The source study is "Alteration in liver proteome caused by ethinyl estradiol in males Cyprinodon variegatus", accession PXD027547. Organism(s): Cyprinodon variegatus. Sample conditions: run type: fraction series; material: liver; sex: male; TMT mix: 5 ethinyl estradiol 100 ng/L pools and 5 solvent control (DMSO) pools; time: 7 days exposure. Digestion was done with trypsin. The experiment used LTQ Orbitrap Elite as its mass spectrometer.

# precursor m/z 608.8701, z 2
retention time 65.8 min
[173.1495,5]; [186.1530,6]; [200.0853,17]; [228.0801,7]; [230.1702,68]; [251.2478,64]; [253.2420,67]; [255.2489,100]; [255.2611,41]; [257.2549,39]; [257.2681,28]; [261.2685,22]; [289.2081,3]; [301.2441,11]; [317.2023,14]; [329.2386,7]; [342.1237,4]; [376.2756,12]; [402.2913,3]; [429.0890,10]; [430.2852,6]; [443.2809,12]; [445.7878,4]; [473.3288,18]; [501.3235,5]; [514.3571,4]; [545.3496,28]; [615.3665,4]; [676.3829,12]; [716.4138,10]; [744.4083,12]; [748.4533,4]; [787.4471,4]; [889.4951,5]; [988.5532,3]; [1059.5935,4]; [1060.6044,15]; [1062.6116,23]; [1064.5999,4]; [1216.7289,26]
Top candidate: (+229.16)-SLAGGEPK(+229.16) - fairly confident, 90%
Monoisotopic mass: 1215.7229 Da
Precursor error: +2.3 ppm
Matched intensity: 25%
Organism: Cyprinodon variegatus
Measured neutral mass: 1215.726 Da
Stretches of unproven order: none
Fragment annotation:
  230.1702 intact tag
  1216.7289 parent
  473.3288 y2
  317.2023 b1
  744.4083 b6
  376.2756 y1
  716.4138 y5
  430.2852 b2
  501.3235 b3
  615.3665 b5
  787.4471 y6
  289.2081 a1
  402.2913 a2